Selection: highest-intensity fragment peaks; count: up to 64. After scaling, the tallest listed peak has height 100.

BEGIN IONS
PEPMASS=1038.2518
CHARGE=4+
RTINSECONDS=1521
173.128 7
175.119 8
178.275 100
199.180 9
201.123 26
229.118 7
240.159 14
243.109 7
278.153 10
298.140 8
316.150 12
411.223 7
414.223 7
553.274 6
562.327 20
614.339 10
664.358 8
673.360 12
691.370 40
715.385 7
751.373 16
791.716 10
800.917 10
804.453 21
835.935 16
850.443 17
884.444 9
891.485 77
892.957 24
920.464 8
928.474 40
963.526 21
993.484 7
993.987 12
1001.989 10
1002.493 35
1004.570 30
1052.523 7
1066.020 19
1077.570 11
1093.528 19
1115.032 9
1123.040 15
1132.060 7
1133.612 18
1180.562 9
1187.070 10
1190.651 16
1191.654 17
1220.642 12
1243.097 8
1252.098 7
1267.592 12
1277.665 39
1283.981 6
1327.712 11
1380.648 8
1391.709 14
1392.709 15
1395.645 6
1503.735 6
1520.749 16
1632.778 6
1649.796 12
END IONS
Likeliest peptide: DISIANHVINIHTGNANAM(ox)QNQQEENGSEISIEKMKR, near certain, 98%
Elemental formula: C170H281N55O62S2
Precursor error: -4.5 ppm
Matched intensity: 38%
Bonds covered: 16 of 36
Protein's organism: Saccharomyces cerevisiae
Precursor neutral mass: 4148.978 Da
Order not shown by the fragments: D1-I2, I4-H7, T13-A16, Q23-K36
Peak annotations:
* 175.119 = y1
* 201.123 = a2
* 229.118 = b2
* 243.109 = internal QN
* 298.140 = b3-H2O
* 316.150 = b3
* 411.223 = b4-H2O
* 664.358 = b12++
* 751.373 = b7
* 791.716 = b22+++
* 835.935 = b16++
* 850.443 = b8
* 884.444 = b17-NH3++
* 892.957 = b17++
* 928.474 = b18++
* 963.526 = b9
* 993.484 = b19-NH3++
* 993.987 = b19-NH3++ M+1
* 1001.989 = b19++
* 1066.020 = b20++
* 1077.570 = b10
* 1123.040 = b21++
* 1187.070 = b22++
* 1190.651 = b11
* 1191.654 = b11 M+1
* 1267.592 = y22-NH3++
* 1327.712 = b12
* 1503.735 = y13-NH3
* 1632.778 = y14-NH3

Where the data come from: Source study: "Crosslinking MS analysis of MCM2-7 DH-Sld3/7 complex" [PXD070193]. The sample comes from Saccharomyces cerevisiae. Conditions of this sample: run type: fraction series; material: purified MCM2-7 double hexamer-Sld3/Sld7 protein complex; treatment: BS3 crosslinking; dose: 5 mM BS3; extract: tryptic peptides, size exclusion enriched crosslinked peptides; fraction: SEC fraction 5. The protease here was trypsin. Acquisition was done on Orbitrap Fusion Lumos.